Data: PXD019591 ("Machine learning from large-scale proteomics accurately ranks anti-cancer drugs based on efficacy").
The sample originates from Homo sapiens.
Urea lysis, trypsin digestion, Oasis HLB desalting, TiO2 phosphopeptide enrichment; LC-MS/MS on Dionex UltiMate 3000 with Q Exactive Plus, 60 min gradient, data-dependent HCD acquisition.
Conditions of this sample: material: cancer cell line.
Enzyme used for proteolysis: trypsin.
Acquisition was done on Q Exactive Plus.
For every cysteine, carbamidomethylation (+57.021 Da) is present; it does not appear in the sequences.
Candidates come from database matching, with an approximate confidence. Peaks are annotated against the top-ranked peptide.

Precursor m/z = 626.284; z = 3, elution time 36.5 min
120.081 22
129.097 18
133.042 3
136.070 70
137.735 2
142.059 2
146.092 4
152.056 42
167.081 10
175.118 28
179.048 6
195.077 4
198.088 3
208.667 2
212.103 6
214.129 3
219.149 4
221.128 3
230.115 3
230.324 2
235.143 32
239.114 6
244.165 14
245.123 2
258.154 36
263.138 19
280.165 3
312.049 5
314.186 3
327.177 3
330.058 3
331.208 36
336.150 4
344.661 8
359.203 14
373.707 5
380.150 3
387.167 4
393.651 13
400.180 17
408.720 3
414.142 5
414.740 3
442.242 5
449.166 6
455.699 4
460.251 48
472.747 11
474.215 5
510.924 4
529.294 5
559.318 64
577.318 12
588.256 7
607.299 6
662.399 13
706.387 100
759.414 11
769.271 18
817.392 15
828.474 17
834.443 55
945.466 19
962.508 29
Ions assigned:
120.081,imm. F
175.118,y1
212.103,TQ-H2O internal
230.115,TQ internal
258.154,b2
280.165,y5++
327.177,b3-H3PO4
331.208,y3
408.720,y7-H2O++
442.242,y4-H2O
449.166,b8-H2O++
460.251,y4
472.747,y8-H2O++
474.215,b4-H3PO4
559.318,y5
588.256,b6-H3PO4
706.387,y6
769.271,b7-H2O
834.443,y7
962.508,y8
Top hit: RTS(ph)M(ox)GGTQQQFVEGVR, more likely than not, 65%; RT(ph)SM(ox)GGTQQQFVEGVR, less likely, 30%
Protein match: Catenin beta-1 (CTNNB1, P35222)
Location: 550-565
Protein's organism: Homo sapiens
Precursor neutral mass: 1875.830 Da